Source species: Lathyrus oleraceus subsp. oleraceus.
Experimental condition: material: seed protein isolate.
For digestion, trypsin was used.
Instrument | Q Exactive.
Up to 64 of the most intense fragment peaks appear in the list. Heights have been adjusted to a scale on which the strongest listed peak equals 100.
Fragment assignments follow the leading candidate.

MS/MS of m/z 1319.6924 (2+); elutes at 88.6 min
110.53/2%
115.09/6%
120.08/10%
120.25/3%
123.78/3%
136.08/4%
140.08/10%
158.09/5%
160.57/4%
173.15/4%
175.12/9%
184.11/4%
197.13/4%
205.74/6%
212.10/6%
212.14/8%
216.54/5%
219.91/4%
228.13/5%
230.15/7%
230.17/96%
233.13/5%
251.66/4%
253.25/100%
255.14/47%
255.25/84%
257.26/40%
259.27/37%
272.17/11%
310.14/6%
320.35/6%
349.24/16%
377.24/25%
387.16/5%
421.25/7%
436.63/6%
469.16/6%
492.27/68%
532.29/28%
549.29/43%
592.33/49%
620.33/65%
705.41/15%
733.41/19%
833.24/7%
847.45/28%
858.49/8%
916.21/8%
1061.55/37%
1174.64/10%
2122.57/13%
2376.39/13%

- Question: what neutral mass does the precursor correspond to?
  By the relation M = (m/z − 1.00728) × 2, M is 2637.370 Da.

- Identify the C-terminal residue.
  Arginine [R].

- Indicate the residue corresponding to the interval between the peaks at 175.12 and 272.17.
  The two peaks differ by 97.05; this matches proline (P), residue mass 97.05.

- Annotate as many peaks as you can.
  y1 +R at 175.12 | y2 +P at 272.17 | y4 +PY at 532.29 | y7 +NLV at 858.49 | b1 +(+229.16)-F at 377.24 | b2 +D at 492.27 | b3 +G at 549.29 | b4 +A at 620.33 | b5 +I at 733.41 | b6 +N at 847.45 | b8 +VD at 1061.55 | b9 +I at 1174.64 | y1-17 at 158.09 | y2-17 at 255.14 | a1 at 349.24 | a4 at 592.33 | a5 at 705.41 | int(VP) at 197.13 | int(IN) at 228.13 | immonium F at 120.08 | immonium Y at 136.08 | tag ion at 230.17

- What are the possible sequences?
  (+229.16)-FDGAINVDITEFQTNLVPYPR
Certainty: secure

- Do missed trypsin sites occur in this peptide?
  Missed cleavages: none.